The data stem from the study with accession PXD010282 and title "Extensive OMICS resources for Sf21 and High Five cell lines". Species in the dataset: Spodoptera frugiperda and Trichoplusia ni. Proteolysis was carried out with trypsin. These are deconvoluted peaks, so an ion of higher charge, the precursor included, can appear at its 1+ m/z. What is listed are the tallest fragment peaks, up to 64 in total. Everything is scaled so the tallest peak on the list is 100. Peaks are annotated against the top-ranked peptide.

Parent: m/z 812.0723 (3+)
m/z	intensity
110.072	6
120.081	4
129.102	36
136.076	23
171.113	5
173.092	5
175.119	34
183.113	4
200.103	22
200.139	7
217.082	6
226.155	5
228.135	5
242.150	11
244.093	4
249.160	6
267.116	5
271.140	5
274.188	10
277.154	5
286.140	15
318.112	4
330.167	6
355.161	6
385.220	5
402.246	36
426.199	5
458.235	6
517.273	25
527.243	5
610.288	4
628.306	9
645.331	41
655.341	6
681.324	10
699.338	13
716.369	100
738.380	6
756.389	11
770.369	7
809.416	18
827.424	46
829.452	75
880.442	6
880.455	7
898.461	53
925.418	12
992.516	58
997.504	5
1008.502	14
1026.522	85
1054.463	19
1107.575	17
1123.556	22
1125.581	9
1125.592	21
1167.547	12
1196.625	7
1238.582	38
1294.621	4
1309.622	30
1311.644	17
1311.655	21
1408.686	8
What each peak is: 175.12 = y1+, 274.19 = y2+, 402.25 = y3+, 517.27 = y4+, 645.33 = y5+, 716.37 = y6+, 829.45 = y7+, 992.52 = y8+, 1123.56 = y9+, 1238.58 = y10+, 1309.62 = y11+, 1408.69 = y12+, 226.16 = b2+, 655.34 = b6+, 756.39 = b7+, 827.42 = b8+, 898.46 = b9+, 1026.52 = b10+, 1125.59 = b11+, 1196.63 = b12+, 1311.66 = b13+, 385.22 = y3-NH3+, 628.31 = y5-NH3+, 699.34 = y6-NH3+, 738.38 = b7-H2O+, 809.42 = b8-H2O+, 880.46 = b9-H2O+, 1008.50 = b10-H2O+, 1107.58 = b11-H2O+, 1294.62 = b13-NH3+, 171.11 = VA internal, 173.09 = AT internal, 200.10 = QA internal, 200.14 = QV-CO internal, 228.14 = QV internal, 244.09 = QD internal, 249.16 = YL-CO internal, 271.14 = AAQ internal, 277.15 = YL internal, 286.14 = VAD internal, 318.11 = ADM internal, 355.16 = PEQ internal, 426.20 = PEQA internal, 527.24 = PEQAT internal, 136.08 = immonium Y
Match: KPEQATTAAQVADMYLAQDQVR
ID confidence: very strong
Mods: none
Chemical formula: C103H168N30O36S
Share of listed intensity explained: 84%
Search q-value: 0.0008
Neutral mass: 2433.195 Da